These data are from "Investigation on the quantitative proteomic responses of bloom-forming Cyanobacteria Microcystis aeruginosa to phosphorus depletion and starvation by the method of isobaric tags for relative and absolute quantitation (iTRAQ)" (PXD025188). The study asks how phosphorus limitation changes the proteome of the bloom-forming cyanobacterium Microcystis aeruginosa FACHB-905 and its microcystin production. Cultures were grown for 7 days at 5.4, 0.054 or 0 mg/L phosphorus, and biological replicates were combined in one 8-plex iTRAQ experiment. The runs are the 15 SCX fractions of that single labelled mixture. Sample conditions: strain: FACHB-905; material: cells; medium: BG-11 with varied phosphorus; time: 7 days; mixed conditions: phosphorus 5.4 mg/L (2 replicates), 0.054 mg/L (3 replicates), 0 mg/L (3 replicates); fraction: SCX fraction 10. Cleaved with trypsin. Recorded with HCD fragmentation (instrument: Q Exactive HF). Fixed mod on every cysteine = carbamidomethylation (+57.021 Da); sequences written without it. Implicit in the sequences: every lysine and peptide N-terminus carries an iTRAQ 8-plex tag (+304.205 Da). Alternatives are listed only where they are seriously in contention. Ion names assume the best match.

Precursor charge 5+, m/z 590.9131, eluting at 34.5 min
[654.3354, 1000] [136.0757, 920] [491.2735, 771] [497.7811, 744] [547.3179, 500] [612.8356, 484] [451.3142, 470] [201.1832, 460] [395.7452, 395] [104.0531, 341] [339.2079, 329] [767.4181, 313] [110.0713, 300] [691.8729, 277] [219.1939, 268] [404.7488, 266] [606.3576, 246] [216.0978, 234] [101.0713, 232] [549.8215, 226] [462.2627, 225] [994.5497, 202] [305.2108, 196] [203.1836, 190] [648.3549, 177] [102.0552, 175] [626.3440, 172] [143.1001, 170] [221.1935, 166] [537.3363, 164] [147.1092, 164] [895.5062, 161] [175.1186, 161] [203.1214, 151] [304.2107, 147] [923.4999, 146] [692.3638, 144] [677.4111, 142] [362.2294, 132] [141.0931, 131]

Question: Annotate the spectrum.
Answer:
101.0713: imm(Q)
102.0552: imm(E)
104.0531: imm(M)
136.0757: imm(Y)
175.1186: y1
216.0978: int SQ
304.2107: y2++
305.2108: cleaved tag
362.2294: b1
395.7452: y4-H2O++
404.7488: y4++
462.2627: y5++
491.2735: b2
497.7811: y6++
547.3179: y7++
612.8356: y8++
626.3440: a3
648.3549: y9++
654.3354: b3
691.8729: y10++
767.4181: b4
994.5497: y6

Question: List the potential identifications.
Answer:
1) GEYLSSSQLDALSAMVADSNKR [confident]

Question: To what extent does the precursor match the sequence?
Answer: Calculated m/z 590.9138 implies an error of -1.2 ppm.